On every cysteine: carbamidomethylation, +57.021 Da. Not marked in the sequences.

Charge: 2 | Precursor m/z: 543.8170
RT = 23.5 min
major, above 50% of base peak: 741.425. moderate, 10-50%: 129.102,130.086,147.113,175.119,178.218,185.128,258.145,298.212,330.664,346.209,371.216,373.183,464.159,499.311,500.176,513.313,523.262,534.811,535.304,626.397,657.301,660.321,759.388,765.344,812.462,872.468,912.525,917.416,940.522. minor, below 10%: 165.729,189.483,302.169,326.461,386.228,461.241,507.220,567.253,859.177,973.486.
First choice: RGVSLLDAQK - 0.99
PTMs: none | Chemical formula: C46H83N15O15 | Theoretical neutral mass: 1085.6193 Da | Precursor mass error: +0.1 ppm | Cleavages seen: 5 of 9 | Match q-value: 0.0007
Annotated peaks: 741.425 [b7]; 129.102 [y1-H2O]; 147.113 [y1]; 940.522 [b9]; 812.462 [b8]; 346.209 [y3]; 258.145 [y2-NH3]; 626.397 [b6]; 130.086 [y1-NH3]; 912.525 [y9-H2O]; 535.304 [prec-NH3(2+)]; 534.811 [prec-H2O(2+)]; 513.313 [b5]; 371.216 [b7(2+)]; 461.241 [y4]

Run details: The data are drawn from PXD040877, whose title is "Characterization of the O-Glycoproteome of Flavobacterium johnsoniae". Sample source (organism): Flavobacterium johnsoniae UW101. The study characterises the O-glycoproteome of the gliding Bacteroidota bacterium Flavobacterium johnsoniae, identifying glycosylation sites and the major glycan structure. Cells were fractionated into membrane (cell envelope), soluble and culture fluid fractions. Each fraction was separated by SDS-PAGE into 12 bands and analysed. Sample conditions: strain: UW101; extract: SDS-PAGE gel bands, trypsin digest. For digestion, trypsin was used. Measured on Orbitrap Fusion Lumos.